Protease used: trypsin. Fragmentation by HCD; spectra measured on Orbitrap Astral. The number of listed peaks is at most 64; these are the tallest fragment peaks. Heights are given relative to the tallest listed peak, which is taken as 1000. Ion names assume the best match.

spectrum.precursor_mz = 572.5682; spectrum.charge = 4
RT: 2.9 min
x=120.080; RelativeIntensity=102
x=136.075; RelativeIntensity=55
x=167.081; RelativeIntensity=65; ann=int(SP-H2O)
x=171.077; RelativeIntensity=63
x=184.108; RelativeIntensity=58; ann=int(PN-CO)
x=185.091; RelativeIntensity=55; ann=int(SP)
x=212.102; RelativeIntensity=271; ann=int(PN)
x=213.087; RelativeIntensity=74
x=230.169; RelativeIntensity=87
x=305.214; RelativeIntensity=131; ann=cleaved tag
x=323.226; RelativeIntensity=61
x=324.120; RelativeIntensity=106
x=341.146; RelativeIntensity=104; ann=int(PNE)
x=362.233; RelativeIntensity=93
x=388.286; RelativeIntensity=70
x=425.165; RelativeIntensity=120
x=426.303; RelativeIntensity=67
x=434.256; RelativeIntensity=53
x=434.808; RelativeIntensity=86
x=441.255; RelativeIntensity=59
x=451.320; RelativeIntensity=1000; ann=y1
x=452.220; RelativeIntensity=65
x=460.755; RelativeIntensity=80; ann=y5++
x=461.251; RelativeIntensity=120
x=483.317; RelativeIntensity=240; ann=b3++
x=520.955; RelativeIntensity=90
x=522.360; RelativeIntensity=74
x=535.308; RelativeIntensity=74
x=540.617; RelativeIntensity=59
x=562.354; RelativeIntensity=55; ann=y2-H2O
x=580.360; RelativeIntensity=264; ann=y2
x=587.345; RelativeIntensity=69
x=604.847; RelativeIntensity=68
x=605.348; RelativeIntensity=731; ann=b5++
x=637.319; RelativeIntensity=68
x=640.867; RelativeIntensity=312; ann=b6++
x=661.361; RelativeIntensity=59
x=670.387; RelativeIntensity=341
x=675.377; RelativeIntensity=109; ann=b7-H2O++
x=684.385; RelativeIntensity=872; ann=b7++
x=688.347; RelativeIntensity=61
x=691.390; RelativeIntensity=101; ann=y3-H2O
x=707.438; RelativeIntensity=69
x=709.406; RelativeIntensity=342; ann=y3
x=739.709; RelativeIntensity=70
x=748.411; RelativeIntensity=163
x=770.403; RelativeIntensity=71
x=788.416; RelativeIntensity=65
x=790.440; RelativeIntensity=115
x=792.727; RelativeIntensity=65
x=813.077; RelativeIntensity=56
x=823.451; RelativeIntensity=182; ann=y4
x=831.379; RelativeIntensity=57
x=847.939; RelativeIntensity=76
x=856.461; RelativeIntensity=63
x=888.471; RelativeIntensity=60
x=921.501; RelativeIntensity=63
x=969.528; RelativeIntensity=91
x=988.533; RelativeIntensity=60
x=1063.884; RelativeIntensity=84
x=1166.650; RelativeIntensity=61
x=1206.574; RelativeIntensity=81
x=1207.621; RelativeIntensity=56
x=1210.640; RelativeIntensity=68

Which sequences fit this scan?
(+304.21)-K(+304.21)LDEDASPNEEK(+304.21)
Confidence in the match: very high, 99%

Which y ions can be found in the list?
y1, y2, y3, y4 and y5.

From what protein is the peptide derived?
Kinesin light chain 2 (KLC2, Q9H0B6), residues 145 to 156.

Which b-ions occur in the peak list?
b3, b5, b6 and b7.